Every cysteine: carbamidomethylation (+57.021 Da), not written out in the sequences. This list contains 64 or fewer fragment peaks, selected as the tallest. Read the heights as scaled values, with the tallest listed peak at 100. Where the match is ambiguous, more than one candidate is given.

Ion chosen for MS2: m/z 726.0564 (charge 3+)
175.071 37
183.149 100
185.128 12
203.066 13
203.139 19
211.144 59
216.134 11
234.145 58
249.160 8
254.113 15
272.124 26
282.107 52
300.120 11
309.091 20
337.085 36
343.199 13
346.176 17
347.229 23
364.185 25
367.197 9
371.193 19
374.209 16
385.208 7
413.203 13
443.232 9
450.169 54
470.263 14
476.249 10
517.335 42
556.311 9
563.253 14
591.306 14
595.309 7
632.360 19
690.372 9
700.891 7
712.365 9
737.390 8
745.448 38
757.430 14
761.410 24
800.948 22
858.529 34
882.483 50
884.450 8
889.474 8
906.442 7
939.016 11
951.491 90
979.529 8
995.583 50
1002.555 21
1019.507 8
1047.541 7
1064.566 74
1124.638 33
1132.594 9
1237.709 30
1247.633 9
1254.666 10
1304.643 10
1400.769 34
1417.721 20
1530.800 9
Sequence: DSPLYSIYLEHLLDGIISK
Conf.: high
Modifications: none
Theoretical neutral mass: 2175.1463 Da
Mass error: +0.5 ppm
Bond coverage: 15 of 18
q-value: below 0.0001
Residues whose order the peaks leave open: D1-S2, G15-I16, S18-K19
Ion assignments:
234.145,y(2) +SK
347.229,y(3) +I
517.335,y(5) +GI
632.360,y(6) +D
745.448,y(7) +L
858.529,y(8) +L
995.583,y(9) +H
1124.638,y(10) +E
1237.709,y(11) +L
1400.769,y(12) +Y
700.891,y(12)++
757.430,y(13)++ +I
800.948,y(14)++ +S
882.483,y(15)++ +Y
939.016,y(16)++ +L
203.066,b(2) +DS
300.120,b(3) +P
413.203,b(4) +L
216.134,y(2)-H2O
282.107,b(3)-H2O
175.071,a(2)
272.124,a(3)
385.208,a(4)
183.149,int(PL-CO)
211.144,int(PL)
346.176,int(LYS-H2O)
364.185,int(LYS)
374.209,int(PLY)
737.390,int(PLYSIY)

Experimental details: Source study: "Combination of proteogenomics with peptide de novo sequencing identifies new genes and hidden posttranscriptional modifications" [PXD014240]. Sample source (organism): Sordaria macrospora. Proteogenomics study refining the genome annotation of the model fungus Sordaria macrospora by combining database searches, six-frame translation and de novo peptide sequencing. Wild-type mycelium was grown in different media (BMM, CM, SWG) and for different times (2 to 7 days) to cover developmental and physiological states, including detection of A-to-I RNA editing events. Digestion enzyme: trypsin.